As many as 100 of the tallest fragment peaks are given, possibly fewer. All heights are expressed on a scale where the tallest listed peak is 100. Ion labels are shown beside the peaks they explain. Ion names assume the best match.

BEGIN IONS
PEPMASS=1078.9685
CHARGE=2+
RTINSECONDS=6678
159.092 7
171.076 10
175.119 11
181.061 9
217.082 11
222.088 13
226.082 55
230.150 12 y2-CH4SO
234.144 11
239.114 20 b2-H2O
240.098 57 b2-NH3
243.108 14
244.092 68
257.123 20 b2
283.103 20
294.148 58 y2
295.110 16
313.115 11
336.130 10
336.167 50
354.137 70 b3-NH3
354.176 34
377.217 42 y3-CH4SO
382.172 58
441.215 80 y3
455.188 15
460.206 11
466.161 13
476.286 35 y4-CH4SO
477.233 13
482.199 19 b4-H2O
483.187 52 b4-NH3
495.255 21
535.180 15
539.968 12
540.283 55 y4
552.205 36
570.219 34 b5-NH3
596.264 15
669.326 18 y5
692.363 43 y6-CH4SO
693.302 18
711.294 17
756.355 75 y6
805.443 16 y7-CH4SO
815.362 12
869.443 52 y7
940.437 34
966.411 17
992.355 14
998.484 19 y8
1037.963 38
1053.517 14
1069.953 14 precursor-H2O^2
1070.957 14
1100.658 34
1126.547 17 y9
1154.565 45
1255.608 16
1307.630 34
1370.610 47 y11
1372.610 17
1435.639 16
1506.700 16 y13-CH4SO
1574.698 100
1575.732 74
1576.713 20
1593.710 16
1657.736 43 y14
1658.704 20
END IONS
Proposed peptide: QQNESAEDEQELSEVFM[Oxidation]K
Probability: 99%
Mods: oxidation on M17
Elemental formula: C88H137N23O38S
Share of listed intensity explained: 45%
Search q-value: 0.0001
Organism: Homo sapiens

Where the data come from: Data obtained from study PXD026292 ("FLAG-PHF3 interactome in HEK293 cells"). The material is from Homo sapiens. The study identifies PHF3 as a reader of the phosphorylated RNA polymerase II C-terminal domain and a regulator of transcription and mRNA stability. This dataset maps the PHF3 interactome: FLAG-tagged PHF3 was transiently expressed in HEK293T cells and immunoprecipitated with anti-FLAG beads, with empty-vector immunoprecipitations as controls, across several independent experiments. The sample: strain: HEK293T; material: cells (anti-FLAG immunoprecipitate); time: 48 h after transfection; extract: glycine eluate, trypsin digest. The protease used was trypsin. The measurements used Q Exactive as the mass spectrometer and HCD for fragmentation.